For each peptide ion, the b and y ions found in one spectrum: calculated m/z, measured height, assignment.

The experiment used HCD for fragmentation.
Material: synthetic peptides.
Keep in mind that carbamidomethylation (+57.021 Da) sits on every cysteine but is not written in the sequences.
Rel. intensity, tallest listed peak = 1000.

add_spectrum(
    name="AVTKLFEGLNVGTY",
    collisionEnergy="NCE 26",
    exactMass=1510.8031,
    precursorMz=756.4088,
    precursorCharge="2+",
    mzs=[171.11, 182.08, 272.16, 283.13, 340.15, 439.22, 480.28, 513.34, 537.30, 553.26, 586.84, 615.35, 660.41, 665.87, 671.36, 723.37, 789.45, 846.47, 852.41, 959.56, 999.48, 1073.60, 1172.67, 1229.69, 1341.70],
    intensities=[294, 1000, 118, 941, 647, 294, 118, 412, 588, 471, 588, 177, 471, 353, 118, 177, 765, 118, 118, 706, 59, 765, 706, 294, 118],
    ion=["b2", "y1", "b3", "y2", "y3", "y4", "b9^2+", "b5", "b10^2+", "y5", "b11^2+", "b12^2+", "b6", "b13^2+", "y12^2+", "y7", "b7", "b8", "y8", "b9", "y9", "b10", "b11", "b12", "y12"]
)

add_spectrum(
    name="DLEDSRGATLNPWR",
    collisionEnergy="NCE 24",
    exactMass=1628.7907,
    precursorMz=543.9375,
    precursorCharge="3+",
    mzs=[229.12, 229.63, 286.65, 358.16, 458.25, 473.22, 529.76, 572.29, 579.31, 636.83, 685.38, 701.35, 786.43, 844.38, 945.43, 1058.51],
    intensities=[160, 20, 10, 30, 150, 20, 10, 130, 130, 270, 30, 1000, 20, 20, 70, 20],
    ion=["b2", "y3^2+", "y4^2+", "b3", "y3", "b9^2+", "b10^2+", "y4", "y10^2+", "y11^2+", "y5", "y12^2+", "y6", "b8", "b9", "b10"]
)

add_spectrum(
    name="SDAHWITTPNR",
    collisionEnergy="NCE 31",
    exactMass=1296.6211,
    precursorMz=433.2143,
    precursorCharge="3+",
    mzs=[175.12, 193.61, 203.07, 244.13, 289.16, 299.12, 351.20, 386.21, 406.19, 411.16, 487.26, 512.77, 548.29, 588.31, 597.24, 605.80, 701.39, 710.33, 811.37, 887.47],
    intensities=[150, 180, 100, 30, 100, 20, 30, 1000, 30, 230, 300, 40, 30, 360, 230, 10, 110, 110, 40, 140],
    ion=["y1", "y3^2+", "b2", "y4^2+", "y2", "b5^2+", "y6^2+", "y3", "b7^2+", "b4", "y4", "y8^2+", "y9^2+", "y5", "b5", "y10^2+", "y6", "b6", "b7", "y7"]
)

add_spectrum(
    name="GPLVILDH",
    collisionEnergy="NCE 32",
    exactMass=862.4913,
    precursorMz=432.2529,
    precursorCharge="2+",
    mzs=[155.08, 156.08, 268.17, 271.10, 367.23, 384.19, 403.74, 497.27, 596.34, 709.42],
    intensities=[1000, 810, 440, 830, 40, 480, 50, 530, 420, 230],
    ion=["b2", "y1", "b3", "y2", "b4", "y3", "y7^2+", "y4", "y5", "y6"]
)

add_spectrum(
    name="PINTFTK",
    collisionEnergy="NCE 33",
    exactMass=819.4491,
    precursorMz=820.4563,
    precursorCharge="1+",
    mzs=[147.11, 211.14, 248.16, 325.19, 395.23, 426.23, 496.28, 573.30, 610.32, 674.35, 723.40],
    intensities=[250, 460, 380, 1000, 480, 850, 630, 180, 730, 140, 260],
    ion=["y1", "b2", "y2", "b3", "y3", "b4", "y4", "b5", "y5", "b6", "y6"]
)

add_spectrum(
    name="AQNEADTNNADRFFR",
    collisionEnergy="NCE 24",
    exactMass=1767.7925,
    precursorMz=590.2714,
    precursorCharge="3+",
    mzs=[200.10, 314.15, 443.19, 570.78, 628.29, 663.81, 728.33, 785.36],
    intensities=[180, 20, 20, 80, 110, 260, 150, 1000],
    ion=["b2", "b3", "b4", "y9^2+", "y10^2+", "y11^2+", "y12^2+", "y13^2+"]
)

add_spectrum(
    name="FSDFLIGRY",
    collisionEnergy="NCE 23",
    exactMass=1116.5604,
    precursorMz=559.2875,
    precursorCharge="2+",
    mzs=[182.08, 235.11, 338.18, 350.13, 384.72, 395.20, 442.24, 468.75, 485.75, 497.20, 508.29, 610.29, 621.37, 723.37, 768.44, 883.47, 936.49, 970.50],
    intensities=[80, 450, 40, 410, 10, 890, 20, 160, 10, 220, 1000, 400, 710, 190, 350, 730, 70, 300],
    ion=["y1", "b2", "y2", "b3", "y6^2+", "y3", "y7^2+", "b8^2+", "y8^2+", "b4", "y4", "b5", "y5", "b6", "y6", "y7", "b8", "y8"]
)

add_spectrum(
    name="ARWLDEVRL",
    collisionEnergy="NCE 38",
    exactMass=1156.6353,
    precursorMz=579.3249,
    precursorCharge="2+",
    mzs=[132.10, 228.15, 288.20, 387.27, 513.78, 516.31, 527.31, 631.34, 642.34, 744.43, 771.38, 870.45, 930.50],
    intensities=[361, 278, 111, 583, 167, 500, 167, 500, 1000, 250, 1000, 139, 500],
    ion=["y1", "b2", "y2", "y3", "b8^2+", "y4", "b4", "y5", "b5", "y6", "b6", "b7", "y7"]
)

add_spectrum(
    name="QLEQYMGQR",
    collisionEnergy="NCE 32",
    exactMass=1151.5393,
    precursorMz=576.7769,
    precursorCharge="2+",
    mzs=[175.12, 242.15, 246.12, 303.18, 327.66, 360.20, 371.19, 491.24, 654.30, 782.36, 911.40, 978.43, 1024.49],
    intensities=[190, 110, 20, 50, 20, 570, 160, 590, 750, 570, 1000, 20, 140],
    ion=["y1", "b2", "y4^2+", "y2", "y5^2+", "y3", "b3", "y4", "y5", "y6", "y7", "b8", "y8"]
)

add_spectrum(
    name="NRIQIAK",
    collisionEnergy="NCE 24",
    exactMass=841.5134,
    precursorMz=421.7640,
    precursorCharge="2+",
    mzs=[147.11, 218.15, 256.65, 271.15, 313.19, 331.23, 348.71, 384.24, 512.29, 572.38, 625.38, 696.42],
    intensities=[660, 440, 230, 50, 150, 90, 100, 60, 590, 70, 840, 1000],
    ion=["y1", "y2", "b4^2+", "b2", "b5^2+", "y3", "b6^2+", "b3", "b4", "y5", "b5", "b6"]
)

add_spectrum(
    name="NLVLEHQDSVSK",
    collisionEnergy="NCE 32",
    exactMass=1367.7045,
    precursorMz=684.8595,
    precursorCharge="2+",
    mzs=[147.11, 228.13, 234.14, 327.20, 333.21, 400.70, 420.25, 440.29, 465.22, 521.76, 535.27, 569.33, 571.30, 627.84, 663.33, 706.39, 800.39, 834.45, 929.43, 949.47, 1036.51, 1042.52, 1135.57, 1141.58, 1222.61],
    intensities=[140, 1000, 450, 810, 50, 90, 190, 80, 50, 220, 130, 40, 480, 120, 190, 60, 500, 50, 480, 90, 90, 860, 50, 430, 30],
    ion=["y1", "b2", "y2", "b3", "y3", "y7^2+", "y4", "b4", "y8^2+", "y9^2+", "y5", "b5", "y10^2+", "y11^2+", "y6", "b6", "y7", "b7", "y8", "b8", "b9", "y9", "b10", "y10", "b11"]
)